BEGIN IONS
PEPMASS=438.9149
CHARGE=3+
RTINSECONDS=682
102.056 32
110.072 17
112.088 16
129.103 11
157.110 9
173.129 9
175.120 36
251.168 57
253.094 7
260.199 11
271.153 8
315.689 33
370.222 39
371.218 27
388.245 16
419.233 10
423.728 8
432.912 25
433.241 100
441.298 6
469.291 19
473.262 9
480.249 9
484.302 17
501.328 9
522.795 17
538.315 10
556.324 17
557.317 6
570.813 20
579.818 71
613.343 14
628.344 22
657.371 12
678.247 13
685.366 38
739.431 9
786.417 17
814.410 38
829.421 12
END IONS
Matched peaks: precursor-NH3+++ 433.241 | y10++ 579.818 | y4++ 251.168 | b3 370.222 | b6 685.366 | b7 814.410 | y1 175.120 | y5++ 315.689 | E immonium 102.056 | y3-NH3 371.218 | precursor-H2O+++ 432.912 | b10++ 570.813 | b4 469.291 | y4-NH3 484.302 | b5 556.324 | y9++ 522.795 | a7 786.417 | y3 388.245 | R-NH3 immonium 112.088 | y5-NH3 613.343 | a6 657.371 | y7-NH3 829.421 | b5-H2O 538.315 | y4 501.328 | y8++ 473.262 | y1-H2O 157.110 | y7++ 423.728 | b2 271.153 | a4 441.298
Best match: RNVVSEEIGRR, probability 0.99
PTMs: none | Formula: C53H95N21O18 | Monoisotopic mass: 1313.7164 Da | Precursor mass error: +4.9 ppm | Explained intensity: 86% | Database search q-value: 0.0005 | Protein: Serine--tRNA ligase (serS, A0A1M6LFE2) | Observed mass: 1313.723 Da

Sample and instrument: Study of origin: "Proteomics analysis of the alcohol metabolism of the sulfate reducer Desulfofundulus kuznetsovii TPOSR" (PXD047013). This one is from Desulfofundulus sp. TPOSR. Experimental condition: strain: TPOSR (DSM 110707); genome: GCF_011393055.1; material: cells; time: mid-exponential phase. Proteins were subjected to digestion with trypsin. How were the spectra acquired? On Orbitrap Exploris 480, using HCD.